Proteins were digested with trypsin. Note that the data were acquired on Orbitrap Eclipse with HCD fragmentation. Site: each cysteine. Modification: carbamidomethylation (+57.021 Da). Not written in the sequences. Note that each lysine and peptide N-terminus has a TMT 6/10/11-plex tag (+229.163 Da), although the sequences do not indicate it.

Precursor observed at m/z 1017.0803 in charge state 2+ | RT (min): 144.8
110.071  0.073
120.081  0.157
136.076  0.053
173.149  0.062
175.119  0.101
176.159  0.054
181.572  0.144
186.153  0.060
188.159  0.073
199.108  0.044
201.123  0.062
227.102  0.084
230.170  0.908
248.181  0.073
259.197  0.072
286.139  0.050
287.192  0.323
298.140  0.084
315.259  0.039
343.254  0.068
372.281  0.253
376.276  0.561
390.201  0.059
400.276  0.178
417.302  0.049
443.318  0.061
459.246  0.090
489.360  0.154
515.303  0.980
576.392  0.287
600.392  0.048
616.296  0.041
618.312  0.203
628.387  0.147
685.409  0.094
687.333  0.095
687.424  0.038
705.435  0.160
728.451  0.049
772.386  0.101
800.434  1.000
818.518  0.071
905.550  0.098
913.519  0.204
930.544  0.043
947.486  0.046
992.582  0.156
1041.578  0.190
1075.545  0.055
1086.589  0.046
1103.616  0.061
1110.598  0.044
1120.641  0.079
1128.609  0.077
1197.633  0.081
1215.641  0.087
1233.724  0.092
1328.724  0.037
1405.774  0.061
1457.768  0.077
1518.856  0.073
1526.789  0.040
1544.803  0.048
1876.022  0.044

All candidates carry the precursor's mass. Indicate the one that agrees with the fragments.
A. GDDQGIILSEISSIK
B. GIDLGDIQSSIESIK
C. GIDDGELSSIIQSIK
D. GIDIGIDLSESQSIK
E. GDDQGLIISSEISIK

Candidate B: GIDLGDIQSSIESIK.

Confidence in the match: 99%
Marked peaks: 800.434 b6; 515.303 b3; 230.170 intact tag; 376.276 y1; 287.192 b1; 576.392 y3; 372.281 a2; 913.519 b7; 1041.578 b8; 400.276 b2; 705.435 y4; 992.582 y7; 489.360 y2; 628.387 b4; 905.550 y6; 685.409 b5; 1233.724 y9; 1215.641 b10; 1197.633 b10-H2O; 1120.641 y8; 1128.609 b9; 1457.768 b12; 1518.856 y12; 259.197 a1; 818.518 y5; 201.123 internal SI; 1405.774 y11; 1103.616 y8-NH3; 286.139 internal DLG; 1544.803 b13; 600.392 a4; 1110.598 b9-H2O; 1526.789 b13-H2O; 687.424 y4-H2O; 1328.724 b11